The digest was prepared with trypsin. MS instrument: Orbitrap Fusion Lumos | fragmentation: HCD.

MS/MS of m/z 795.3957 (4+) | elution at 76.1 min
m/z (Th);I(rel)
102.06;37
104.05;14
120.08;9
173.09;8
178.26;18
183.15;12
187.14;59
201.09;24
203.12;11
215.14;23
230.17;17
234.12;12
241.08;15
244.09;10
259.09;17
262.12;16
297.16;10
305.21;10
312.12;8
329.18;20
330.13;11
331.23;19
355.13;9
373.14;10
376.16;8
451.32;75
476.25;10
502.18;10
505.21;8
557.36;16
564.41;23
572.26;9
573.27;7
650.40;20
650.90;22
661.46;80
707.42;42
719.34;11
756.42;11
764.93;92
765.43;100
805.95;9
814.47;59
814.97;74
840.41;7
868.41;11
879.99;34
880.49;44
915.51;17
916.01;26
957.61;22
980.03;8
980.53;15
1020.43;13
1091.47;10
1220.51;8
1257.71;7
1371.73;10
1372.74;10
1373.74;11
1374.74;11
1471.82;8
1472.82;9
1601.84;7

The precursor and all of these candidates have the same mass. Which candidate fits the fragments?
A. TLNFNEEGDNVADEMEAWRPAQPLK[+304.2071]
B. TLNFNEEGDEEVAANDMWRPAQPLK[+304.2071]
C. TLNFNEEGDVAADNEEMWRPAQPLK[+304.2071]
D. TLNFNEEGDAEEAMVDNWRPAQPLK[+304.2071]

Which one? D, TLNFNEEGDAEEAMVDNWRPAQPLK[+304.2071].

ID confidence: 0.99
Fragment ions: y1+ at 451.32; y2+ at 564.41; y3+ at 661.46; y3++ at 331.23; y6+ at 957.61; y7++ at 557.36; y8++ at 650.40; y9++ at 707.42; y10++ at 764.93; y11++ at 814.47; y12++ at 879.99; y13++ at 915.51; y14++ at 980.03; b2+ at 215.14; b3+ at 329.18; b4+ at 476.25; b6+ at 719.34; b9+ at 1020.43; b10+ at 1091.47; b11+ at 1220.51; y10-NH3++ at 756.42; y11-NH3++ at 805.95; b5-NH3+ at 573.27; a2+ at 187.14; int(AE-CO) at 173.09; int(AE) at 201.09; int(NF-CO) at 234.12; int(EE-H2O) at 241.08; int(NE) at 244.09; int(EE) at 259.09; int(NF) at 262.12; int(PAQ) at 297.16; int(AEE-H2O) at 312.12; int(AEE) at 330.13; int(NEE-H2O) at 355.13; int(NEE) at 373.14; int(NFN) at 376.16; int(NFNE) at 505.21; int(DNWR) at 572.26; immonium E at 102.06; immonium M at 104.05; immonium F at 120.08; cleaved tag at 305.21; y8++ isotope at 650.90; y10++ isotope at 765.43; y11++ isotope at 814.97; y12++ isotope at 880.49; y13++ isotope at 916.01; y14++ isotope at 980.53